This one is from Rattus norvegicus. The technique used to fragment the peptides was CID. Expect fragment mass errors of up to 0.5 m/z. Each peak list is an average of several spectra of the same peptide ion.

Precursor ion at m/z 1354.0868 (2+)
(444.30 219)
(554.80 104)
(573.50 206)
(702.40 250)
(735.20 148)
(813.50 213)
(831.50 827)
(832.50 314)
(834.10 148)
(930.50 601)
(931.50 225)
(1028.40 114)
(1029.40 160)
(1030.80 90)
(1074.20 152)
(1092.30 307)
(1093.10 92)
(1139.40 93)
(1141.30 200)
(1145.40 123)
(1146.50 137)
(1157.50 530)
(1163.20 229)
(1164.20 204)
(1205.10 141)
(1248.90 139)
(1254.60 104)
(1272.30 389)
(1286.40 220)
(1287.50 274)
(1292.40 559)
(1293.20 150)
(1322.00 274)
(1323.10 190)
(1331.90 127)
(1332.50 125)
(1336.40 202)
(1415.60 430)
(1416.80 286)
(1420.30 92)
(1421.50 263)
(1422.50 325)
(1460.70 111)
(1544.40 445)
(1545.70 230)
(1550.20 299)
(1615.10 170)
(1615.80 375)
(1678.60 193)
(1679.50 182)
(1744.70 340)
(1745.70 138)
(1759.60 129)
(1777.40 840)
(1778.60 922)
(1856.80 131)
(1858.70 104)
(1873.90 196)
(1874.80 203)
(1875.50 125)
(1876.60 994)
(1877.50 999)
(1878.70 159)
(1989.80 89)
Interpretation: AEVEEEM(+15.99)EEAEEEQVVEEEPTVK
P(correct): 99%
Molecular formula: C111H175N25O51S | Share of listed intensity explained: 69% | Backbone bonds with an ion: 12 of 22 | Protein match: Nucleolar protein 58 (Nop58, Q9QZ86) | Location: 468-490 | Species: Rattus norvegicus
Assigned peaks:
(444.30 219) [y4]
(554.80 104) [?]
(573.50 206) [?]
(702.40 250) [y6]
(735.20 148) [?]
(813.50 213) [?]
(831.50 827) [y7]
(832.50 314) [y7 13C]
(834.10 148) [b7]
(930.50 601) [y8]
(931.50 225) [y8 13C]
(1028.40 114) [?]
(1029.40 160) [y9]
(1030.80 90) [?]
(1074.20 152) [b9-H2O]
(1092.30 307) [b9]
(1093.10 92) [?]
(1139.40 93) [y10-H2O]
(1141.30 200) [?]
(1145.40 123) [b10-H2O]
(1146.50 137) [?]
(1157.50 530) [y10]
(1163.20 229) [b10]
(1164.20 204) [b10 13C]
(1205.10 141) [?]
(1248.90 139) [?]
(1254.60 104) [?]
(1272.30 389) [?]
(1286.40 220) [y11]
(1287.50 274) [?]
(1292.40 559) [b11]
(1293.20 150) [?]
(1322.00 274) [?]
(1323.10 190) [?]
(1331.90 127) [?]
(1332.50 125) [?]
(1336.40 202) [?]
(1415.60 430) [y12]
(1416.80 286) [?]
(1420.30 92) [?]
(1421.50 263) [b12]
(1422.50 325) [?]
(1460.70 111) [?]
(1544.40 445) [y13]
(1545.70 230) [?]
(1550.20 299) [?]
(1615.10 170) [?]
(1615.80 375) [y14]
(1678.60 193) [b14]
(1679.50 182) [b14 13C]
(1744.70 340) [y15]
(1745.70 138) [y15 13C]
(1759.60 129) [b15-H2O]
(1777.40 840) [b15]
(1778.60 922) [b15 13C]
(1856.80 131) [y16-NH3]
(1858.70 104) [b16-H2O]
(1873.90 196) [y16]
(1874.80 203) [y16 13C]
(1875.50 125) [?]
(1876.60 994) [b16]
(1877.50 999) [b16 13C]
(1878.70 159) [?]
(1989.80 89) [?]